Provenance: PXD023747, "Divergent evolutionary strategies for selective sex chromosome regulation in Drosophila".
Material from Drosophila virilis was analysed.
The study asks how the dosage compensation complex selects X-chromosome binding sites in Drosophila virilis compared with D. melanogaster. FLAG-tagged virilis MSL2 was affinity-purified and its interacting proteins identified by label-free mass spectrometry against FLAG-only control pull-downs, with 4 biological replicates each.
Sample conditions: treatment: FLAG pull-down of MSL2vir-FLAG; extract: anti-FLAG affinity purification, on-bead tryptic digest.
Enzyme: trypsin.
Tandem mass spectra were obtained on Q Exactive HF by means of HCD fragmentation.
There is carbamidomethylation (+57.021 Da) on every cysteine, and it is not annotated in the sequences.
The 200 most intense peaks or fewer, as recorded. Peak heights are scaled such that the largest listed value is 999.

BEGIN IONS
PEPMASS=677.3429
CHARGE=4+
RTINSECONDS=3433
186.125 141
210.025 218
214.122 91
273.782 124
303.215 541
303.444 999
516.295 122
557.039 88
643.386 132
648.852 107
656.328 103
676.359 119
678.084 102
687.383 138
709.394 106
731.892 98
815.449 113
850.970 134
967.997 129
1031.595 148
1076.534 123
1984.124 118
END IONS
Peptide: QLLSCAVCCQLLNDPYKPKDKR
Confidence in the match: weak, 60%
Also possible: none
Matched peaks:
303.215  y2
516.295  y8++
643.386  y5
687.383  y11++
967.997  y15++
1031.595  y8